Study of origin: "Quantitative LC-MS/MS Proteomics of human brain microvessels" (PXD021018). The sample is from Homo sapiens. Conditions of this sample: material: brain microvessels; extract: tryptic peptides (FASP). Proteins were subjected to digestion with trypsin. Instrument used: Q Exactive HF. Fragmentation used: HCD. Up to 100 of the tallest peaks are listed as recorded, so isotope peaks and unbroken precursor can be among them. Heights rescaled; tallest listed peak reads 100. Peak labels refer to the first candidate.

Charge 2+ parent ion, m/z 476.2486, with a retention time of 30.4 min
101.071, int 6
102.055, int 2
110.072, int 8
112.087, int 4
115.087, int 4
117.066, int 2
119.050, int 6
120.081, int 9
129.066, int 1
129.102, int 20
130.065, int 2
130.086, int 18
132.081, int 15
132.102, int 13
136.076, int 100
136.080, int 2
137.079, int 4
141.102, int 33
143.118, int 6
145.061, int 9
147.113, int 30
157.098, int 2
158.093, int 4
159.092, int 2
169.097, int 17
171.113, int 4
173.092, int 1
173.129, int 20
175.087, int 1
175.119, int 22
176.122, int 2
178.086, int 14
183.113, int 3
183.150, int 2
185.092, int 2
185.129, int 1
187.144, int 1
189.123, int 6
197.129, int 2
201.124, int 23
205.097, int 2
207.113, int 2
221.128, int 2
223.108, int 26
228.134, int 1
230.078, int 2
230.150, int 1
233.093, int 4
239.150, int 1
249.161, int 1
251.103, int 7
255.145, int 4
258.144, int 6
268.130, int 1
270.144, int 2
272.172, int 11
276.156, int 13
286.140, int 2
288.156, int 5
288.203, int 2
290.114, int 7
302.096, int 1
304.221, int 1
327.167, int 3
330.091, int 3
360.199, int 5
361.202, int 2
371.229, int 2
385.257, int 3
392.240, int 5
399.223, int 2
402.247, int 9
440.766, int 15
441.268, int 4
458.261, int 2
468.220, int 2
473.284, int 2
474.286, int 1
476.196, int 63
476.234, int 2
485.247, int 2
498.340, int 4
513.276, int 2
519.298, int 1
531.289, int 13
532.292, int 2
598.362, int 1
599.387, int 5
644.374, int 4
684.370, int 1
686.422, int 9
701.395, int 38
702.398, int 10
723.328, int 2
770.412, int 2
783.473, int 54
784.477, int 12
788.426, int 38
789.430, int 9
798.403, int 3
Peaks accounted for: 102.055 Imm-E; 112.087 Imm-R-17; 136.076 Imm-Y; 137.079 Imm-Y+i; 158.093 y1-17; 175.119 y1; 176.122 y1+i; 223.108 a2; 233.093 b2-18; 251.103 b2; 258.144 int(SGL); 288.203 y2; 290.114 b3-18; 402.247 y3; 513.276 y4-18; 531.289 y4; 532.292 y4+i; 644.374 y5; 684.370 y6-17; 701.395 y6; 702.398 y6+i; 770.412 y7-18; 788.426 y7; 789.430 y7+i
Best match: YSGLENIR - 99%
Modified residues: none | Calculated mass: 950.4821 Da | Cleavages seen: 7 of 7 | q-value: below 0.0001 | Protein match: Laminin subunit alpha-1 (LAMA1, P25391) | Residues: 1886-1893 | Species: Homo sapiens | Neutral mass: 950.483 Da